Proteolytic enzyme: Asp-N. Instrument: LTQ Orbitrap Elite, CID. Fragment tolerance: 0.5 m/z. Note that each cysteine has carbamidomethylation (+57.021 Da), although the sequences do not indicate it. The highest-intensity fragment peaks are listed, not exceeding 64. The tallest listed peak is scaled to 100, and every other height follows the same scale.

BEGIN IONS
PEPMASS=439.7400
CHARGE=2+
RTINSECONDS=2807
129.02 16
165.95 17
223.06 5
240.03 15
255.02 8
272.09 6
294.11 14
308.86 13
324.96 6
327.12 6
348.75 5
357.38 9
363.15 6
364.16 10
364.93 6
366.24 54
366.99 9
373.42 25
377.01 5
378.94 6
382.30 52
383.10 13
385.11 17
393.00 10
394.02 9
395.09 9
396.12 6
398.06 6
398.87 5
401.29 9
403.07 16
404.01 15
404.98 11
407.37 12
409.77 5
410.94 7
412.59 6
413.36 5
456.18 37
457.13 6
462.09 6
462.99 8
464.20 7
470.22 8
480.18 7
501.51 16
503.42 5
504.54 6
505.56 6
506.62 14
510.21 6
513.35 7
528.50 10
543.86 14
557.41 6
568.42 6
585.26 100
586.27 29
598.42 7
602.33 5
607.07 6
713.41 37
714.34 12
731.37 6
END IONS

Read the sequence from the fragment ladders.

The precursor m/z of 439.7400 at charge 2+ translates to a neutral mass of 877.465 Da.

b-ion ladder, read starting at the N-terminus, from a single proton (1.007):
b2 272.09: +271.08 = a gap, perhaps D + R
b3 385.11: +113.02 = L/I
b4 456.18: +71.07 = A
b5 585.26: +129.08 = E
b6 713.41: +128.15 = K/Q
Mass difference, last b ion to MH+ minus H2O: 147.05 = F

Combined: <gap 271.08>LAE(K/Q)F. These steps give only the mass of each gap. L = Leu or Ile.

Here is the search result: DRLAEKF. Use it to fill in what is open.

The gap of 271.08 is DR, calculated 271.128.
The whole peptide comes to 877.466 Da, against 877.465 measured.

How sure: 0.99
Assigned peaks:
m/z 165.95: y1
m/z 255.02: b2-NH3
m/z 272.09: b2
m/z 294.11: y2
m/z 382.30: y6++
m/z 385.11: b3
m/z 456.18: b4
m/z 457.13: b4 isotope
m/z 585.26: b5
m/z 586.27: b5 isotope
m/z 713.41: b6
m/z 714.34: b6 isotope